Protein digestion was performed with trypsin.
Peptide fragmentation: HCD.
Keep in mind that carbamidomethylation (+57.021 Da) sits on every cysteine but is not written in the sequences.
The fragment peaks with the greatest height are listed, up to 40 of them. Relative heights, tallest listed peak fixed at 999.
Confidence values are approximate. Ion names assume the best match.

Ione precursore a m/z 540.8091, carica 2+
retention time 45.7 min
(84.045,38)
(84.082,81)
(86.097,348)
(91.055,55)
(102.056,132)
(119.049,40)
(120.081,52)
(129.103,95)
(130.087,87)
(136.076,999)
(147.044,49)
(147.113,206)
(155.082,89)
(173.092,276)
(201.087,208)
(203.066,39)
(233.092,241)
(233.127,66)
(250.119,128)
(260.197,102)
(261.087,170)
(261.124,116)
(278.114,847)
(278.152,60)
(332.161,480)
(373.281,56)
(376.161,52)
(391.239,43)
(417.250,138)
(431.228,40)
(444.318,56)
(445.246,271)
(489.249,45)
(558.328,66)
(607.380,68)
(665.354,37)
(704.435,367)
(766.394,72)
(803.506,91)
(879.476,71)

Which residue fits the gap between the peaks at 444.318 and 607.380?
Spacing 163.062 -> tyrosine (Y), residue mass 163.063.

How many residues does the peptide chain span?
Number of residues: 9.

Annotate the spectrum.
immonium K-NH3 at 84.082; immonium L/I at 86.097; y1-H2O at 129.103; y1-NH3 at 130.087; immonium Y at 136.076; y1 at 147.113; int(PY-CO) at 233.127; a2 at 250.119; y2 at 260.197; b2-NH3 at 261.087; int(PY) at 261.124; b2 at 278.114; int(PYA) at 332.161; y3 at 373.281; int(VPYA) at 431.228; y4 at 444.318; int(PYAI) at 445.246; int(PYAII) at 558.328; y5 at 607.380; y6 at 704.435; y7 at 803.506

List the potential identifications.
YNVPYAIIK
Est. probability: 99%
Close rivals: none in contention

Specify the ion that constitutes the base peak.
Ion: immonium Y. m/z: 136.076. Corresponds to the immonium ion of tyrosine.

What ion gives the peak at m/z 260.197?
m/z 260.197: y2, the last 2 residues (IK), charge 1+.